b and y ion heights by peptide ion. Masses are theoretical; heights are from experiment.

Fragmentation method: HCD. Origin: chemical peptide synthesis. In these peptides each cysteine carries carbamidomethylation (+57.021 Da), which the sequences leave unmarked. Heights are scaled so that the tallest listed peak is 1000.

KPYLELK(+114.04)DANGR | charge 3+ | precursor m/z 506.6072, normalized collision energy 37
```
• 175.119 ... 70 y_1+
• 226.155 ... 80 b_2+
• 232.140 ... 80 y_2+
• 346.183 ... 180 y_3+
• 387.696 ... 20 y_6++
• 389.218 ... 70 b_3+
• 417.220 ... 600 y_4+
• 444.238 ... 20 y_7++
• 502.302 ... 110 b_4+
• 532.247 ... 1000 y_5+
• 631.345 ... 150 b_5+
• 744.429 ... 170 b_6+
• 774.385 ... 120 y_6+
• 887.469 ... 50 y_7+
• 1016.512 ... 50 y_8+
• 1129.596 ... 40 y_9+
• 1292.659 ... 10 y_10+
```

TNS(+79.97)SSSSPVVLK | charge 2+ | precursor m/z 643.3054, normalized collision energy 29
```
• 147.113 ... 510 y_1+
• 216.098 ... 1000 b_2+
• 260.197 ... 650 y_2+
• 359.265 ... 380 y_3+
• 383.096 ... 190 b_3+
• 452.261 ... 50 y_9++
• 458.334 ... 50 y_4+
• 555.386 ... 610 y_5+
• 592.782 ... 80 y_11++
• 642.419 ... 410 y_6+
• 729.451 ... 760 y_7+
• 816.483 ... 910 y_8+
• 903.515 ... 560 y_9+
• 927.346 ... 50 b_9+
• 1070.513 ... 400 y_10+
```

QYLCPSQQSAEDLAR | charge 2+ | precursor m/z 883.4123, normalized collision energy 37
```
• 175.119 ... 190 y_1+
• 246.156 ... 80 y_2+
• 292.129 ... 210 b_2+
• 359.240 ... 360 y_3+
• 405.213 ... 330 b_3+
• 474.267 ... 100 y_4+
• 601.294 ... 50 y_11++
• 603.310 ... 40 y_5+
• 674.347 ... 70 y_6+
• 761.379 ... 230 y_7+
• 889.437 ... 140 y_8+
• 1017.496 ... 60 y_9+
• 1104.528 ... 190 y_10+
• 1201.581 ... 1000 y_11+
• 1361.611 ... 230 y_12+
• 1474.695 ... 130 y_13+
```